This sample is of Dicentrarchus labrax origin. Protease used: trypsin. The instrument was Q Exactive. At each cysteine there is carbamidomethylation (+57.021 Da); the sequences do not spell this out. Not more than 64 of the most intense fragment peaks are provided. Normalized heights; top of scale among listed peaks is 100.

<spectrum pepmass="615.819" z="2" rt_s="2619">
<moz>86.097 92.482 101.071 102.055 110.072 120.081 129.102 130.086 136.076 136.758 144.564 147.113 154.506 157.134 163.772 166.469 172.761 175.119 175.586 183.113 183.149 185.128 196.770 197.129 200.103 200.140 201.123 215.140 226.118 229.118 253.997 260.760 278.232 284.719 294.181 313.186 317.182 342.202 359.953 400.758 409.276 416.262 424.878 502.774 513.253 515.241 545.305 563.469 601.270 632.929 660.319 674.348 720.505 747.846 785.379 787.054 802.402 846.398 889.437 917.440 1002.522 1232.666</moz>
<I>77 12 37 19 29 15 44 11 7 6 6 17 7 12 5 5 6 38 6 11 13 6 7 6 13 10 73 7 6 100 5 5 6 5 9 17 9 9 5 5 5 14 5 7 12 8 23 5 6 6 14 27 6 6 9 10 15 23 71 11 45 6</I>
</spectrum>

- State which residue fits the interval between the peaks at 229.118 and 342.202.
  The interval measures 113.084 and matches leucine or isoleucine (L/I), residue mass 113.084.

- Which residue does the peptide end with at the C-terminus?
  Arginine (R)

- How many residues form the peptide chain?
  10 residues in total.

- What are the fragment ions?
  y1 +R (175.12), y3 +LQ (416.26), y4 +E (545.31), y5 +E (674.35), y6 +Q (802.40), y7 +S (889.44), y8 +L (1002.52), b2 +VE (229.12), b3 +L (342.20), y6-NH3 (785.38), a2 (201.12), L/I immonium (86.10), Q immonium (101.07), E immonium (102.06)

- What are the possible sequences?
  VELSQEELQR
Reliability: 0.99

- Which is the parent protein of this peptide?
  Periodic tryptophan protein 1 homolog (pwp1, A0A8P4K5F5), residues 23 to 32.

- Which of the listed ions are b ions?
  b2 and b3.